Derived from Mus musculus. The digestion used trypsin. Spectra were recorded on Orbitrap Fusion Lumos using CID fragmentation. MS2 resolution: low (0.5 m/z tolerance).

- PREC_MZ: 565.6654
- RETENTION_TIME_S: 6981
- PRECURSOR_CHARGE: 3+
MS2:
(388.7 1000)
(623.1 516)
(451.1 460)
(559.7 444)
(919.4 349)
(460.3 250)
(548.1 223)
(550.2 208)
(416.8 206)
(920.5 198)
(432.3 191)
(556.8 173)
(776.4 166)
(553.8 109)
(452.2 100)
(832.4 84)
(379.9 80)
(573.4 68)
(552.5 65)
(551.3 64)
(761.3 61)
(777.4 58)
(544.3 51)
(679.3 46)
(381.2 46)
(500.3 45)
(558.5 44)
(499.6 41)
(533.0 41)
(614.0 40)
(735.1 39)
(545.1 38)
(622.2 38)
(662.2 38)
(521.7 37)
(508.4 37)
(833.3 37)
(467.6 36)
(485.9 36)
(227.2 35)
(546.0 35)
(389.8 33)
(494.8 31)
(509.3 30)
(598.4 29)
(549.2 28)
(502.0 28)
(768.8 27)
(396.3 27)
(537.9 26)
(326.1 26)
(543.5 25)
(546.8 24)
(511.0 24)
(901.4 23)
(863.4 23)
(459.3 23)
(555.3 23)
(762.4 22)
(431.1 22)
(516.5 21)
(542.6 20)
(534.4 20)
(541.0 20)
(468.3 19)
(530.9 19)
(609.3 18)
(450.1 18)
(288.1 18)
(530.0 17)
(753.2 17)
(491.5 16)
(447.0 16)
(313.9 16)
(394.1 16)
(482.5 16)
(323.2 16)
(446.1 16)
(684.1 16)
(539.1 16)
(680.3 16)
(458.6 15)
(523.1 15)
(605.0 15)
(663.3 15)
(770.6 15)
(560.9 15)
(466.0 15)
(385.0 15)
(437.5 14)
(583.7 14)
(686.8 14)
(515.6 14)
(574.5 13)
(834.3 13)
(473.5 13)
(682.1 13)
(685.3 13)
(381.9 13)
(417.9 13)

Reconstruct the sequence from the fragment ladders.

The precursor appears at m/z 565.6654 with charge 3+; its neutral mass is 1693.974 Da.

The y ions, taken from the C-terminus, build up from water plus a proton (19.018):
y1 451.1: +432.1 = K(+304.21)
y2 550.2: +99.1 = V
y3 679.3: +129.1 = E
y4 776.4: +97.1 = P
y5 863.4: +87.0 = S
Step from the last y ion to MH+: 831.6 = a stretch of undetermined residues

The b ions, taken from the N-terminus, build up from a proton (1.007):
b ion 662.2: +661.2 = a stretch of undetermined residues
b ion 761.3: +99.1 = V
b ion 832.4: +71.1 = A
b ion 919.4: +87.0 = S

Putting the steps together: {661.2}VASPEVK[TMTpro]. This is not a full sequence.

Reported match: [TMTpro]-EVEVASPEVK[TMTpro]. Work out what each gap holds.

The gap of 661.2 is [TMTpro]-EVE, calculated 661.361.
Total: 1693.975 Da calculated, 1693.974 Da from the precursor.

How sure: 99%
What each peak is:
388.7	y4++
623.1	b9++
451.1	y1
559.7	p-H2O+++
919.4	b6
460.3	b6++
550.2	y2
416.8	b5++
920.5	b6 isotope
432.3	y5++
776.4	y4
452.2	y1 isotope
832.4	b5
551.3	y2 isotope
761.3	b4
777.4	y4 isotope
679.3	y3
662.2	b3
833.3	b5 isotope
467.6	y6++
901.4	b6-H2O
863.4	y5
762.4	b4 isotope
680.3	y3 isotope
663.3	b3 isotope